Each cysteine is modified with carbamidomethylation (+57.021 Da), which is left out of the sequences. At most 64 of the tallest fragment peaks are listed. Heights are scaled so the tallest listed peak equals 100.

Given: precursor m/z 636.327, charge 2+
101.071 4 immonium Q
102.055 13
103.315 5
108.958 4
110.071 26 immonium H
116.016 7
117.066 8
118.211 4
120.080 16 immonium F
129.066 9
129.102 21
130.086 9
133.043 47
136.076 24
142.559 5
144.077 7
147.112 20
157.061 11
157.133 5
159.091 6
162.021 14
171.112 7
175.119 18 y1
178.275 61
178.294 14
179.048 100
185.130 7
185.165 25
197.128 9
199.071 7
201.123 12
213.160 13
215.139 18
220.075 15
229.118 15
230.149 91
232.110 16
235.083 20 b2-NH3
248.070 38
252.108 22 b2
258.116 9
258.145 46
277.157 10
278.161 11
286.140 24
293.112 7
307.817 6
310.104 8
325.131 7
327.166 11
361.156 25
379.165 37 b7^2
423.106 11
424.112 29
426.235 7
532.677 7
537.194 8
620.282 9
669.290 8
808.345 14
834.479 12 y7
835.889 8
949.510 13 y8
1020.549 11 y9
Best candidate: NHADFATVQLR, 75%

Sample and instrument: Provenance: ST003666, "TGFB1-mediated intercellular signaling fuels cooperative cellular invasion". Derived from Homo sapiens. Sample details: material: conditioned medium; strain: follower subpopulation. Proteins were digested with trypsin. Data were collected with HCD fragmentation on Thermo Orbitrap Fusion Lumos Tribrid.